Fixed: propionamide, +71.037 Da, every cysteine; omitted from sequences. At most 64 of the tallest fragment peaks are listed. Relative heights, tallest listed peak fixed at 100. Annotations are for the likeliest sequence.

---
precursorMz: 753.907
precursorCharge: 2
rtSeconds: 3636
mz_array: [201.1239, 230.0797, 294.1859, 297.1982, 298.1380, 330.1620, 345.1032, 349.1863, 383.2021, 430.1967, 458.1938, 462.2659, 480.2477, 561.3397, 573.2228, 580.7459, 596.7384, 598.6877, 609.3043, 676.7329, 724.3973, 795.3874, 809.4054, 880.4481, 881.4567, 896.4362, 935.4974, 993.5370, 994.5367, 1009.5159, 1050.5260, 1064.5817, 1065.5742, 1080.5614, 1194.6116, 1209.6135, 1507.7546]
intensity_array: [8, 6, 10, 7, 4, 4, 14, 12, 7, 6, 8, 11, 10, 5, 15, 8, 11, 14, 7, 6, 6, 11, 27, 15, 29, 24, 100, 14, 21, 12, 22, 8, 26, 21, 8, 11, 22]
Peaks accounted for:
ion	m/z
y2 +FK	294.1859
y4 +GE	480.2477
y5 +E	609.3043
y7 +SL	809.4054
y8 +A	880.4481
y9 +L	993.5370
y10 +A	1064.5817
b2 +LS	201.1239
Potential peptides:
1. LSIEALASLEGEFK (almost certain)
Modifications: none
Molecular formula: C68H111N15O23
Monoisotopic mass: 1505.7977 Da
Share of listed intensity explained: 18%
Bonds covered: 8 of 13
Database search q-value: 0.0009
Protein: creatine kinase (ckmb, A0A8C4FDU7)
Protein's organism: Dicentrarchus labrax
Measured neutral mass: 1505.799 Da
Order taken from the database: L1-S2, I3-E4, S8-L9, G11-E12, F13-K14

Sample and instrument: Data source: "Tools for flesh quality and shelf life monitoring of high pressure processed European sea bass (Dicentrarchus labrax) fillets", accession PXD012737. Sample from Dicentrarchus labrax. The study tests how high pressure processing (600 MPa, 25 °C, 5 min) affects the quality and shelf life of European sea bass fillets stored at 2 °C, compared with unprocessed control fillets. Label-free SWATH-MS proteomics was run on pooled myofibrillar and sarcoplasmic protein extracts from control and processed fillets after short-term and long-term storage. Experimental condition: run type: pooled QC. Peptides were produced with trypsin as the protease. The data come from TripleTOF 5600.